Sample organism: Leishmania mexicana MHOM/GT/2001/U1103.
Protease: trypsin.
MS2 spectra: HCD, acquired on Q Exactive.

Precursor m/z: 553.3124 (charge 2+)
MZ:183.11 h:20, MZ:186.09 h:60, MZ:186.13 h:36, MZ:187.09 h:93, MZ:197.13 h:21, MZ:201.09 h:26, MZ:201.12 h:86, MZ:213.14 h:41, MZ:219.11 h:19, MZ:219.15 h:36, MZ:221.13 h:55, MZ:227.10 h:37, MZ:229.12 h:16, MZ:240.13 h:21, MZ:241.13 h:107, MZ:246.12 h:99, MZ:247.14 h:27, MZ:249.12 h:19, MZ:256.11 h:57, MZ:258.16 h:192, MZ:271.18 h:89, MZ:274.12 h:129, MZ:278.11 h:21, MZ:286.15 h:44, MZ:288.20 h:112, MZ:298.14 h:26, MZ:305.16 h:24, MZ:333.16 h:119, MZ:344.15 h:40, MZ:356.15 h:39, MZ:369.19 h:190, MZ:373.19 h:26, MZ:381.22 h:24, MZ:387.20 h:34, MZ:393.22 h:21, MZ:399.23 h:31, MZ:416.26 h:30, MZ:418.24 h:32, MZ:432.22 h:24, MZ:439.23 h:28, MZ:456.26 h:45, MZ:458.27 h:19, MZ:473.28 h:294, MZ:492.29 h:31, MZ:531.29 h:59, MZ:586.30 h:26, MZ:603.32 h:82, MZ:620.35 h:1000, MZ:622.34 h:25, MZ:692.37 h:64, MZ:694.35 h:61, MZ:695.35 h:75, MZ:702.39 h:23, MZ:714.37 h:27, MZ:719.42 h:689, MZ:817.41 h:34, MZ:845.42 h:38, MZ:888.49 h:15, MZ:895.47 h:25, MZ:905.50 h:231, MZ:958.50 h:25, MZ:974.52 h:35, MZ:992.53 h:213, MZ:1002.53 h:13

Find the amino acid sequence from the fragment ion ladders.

For precursor m/z 553.3124 and charge 2+: neutral mass 1104.610 Da.

y ladder (C-terminus first), start = water + proton (19.018):
y2 288.20: +269.18 = tentatively L/I + R, order unknown
y3 416.26: +128.06 = Q
y4 473.28: +57.02 = G
y5 620.35: +147.07 = F
y6 719.42: +99.07 = V
y7 905.50: +186.08 = W
y8 992.53: +87.03 = S
Mass difference, last y ion to MH+: 113.09 = L/I

b series, read from the N-terminus, beginning at a proton (1.007):
b2 201.12: +200.11 = tentatively L/I + S, or T + V, order unknown
b3 387.20: +186.08 = W

Putting the steps together: LSWVFGQ{269.18}. This is not a full sequence. I and L are not distinguished.

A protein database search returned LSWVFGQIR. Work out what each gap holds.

- IR: calculated 269.185, observed 269.18
Peptide mass: 1104.608 Da (calculated).

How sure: very high, 99%
Fragment matches:
  183.11 b2-H2O
  186.09 int(GQ)
  201.12 b2
  219.15 int(VF-CO)
  246.12 int(SW-CO)
  247.14 int(VF)
  256.11 int(SW-H2O)
  258.16 int(WV-CO)
  271.18 y2-NH3
  274.12 int(SW)
  286.15 int(WV)
  288.20 y2
  333.16 int(FGQ)
  369.19 b3-H2O
  373.19 int(SWV)
  387.20 b3
  399.23 y3-NH3
  416.26 y3
  432.22 int(VFGQ)
  456.26 y4-NH3
  473.28 y4
  603.32 y5-NH3
  620.35 y5
  702.39 y6-NH3
  719.42 y6
  905.50 y7
  974.52 y8-H2O
  992.53 y8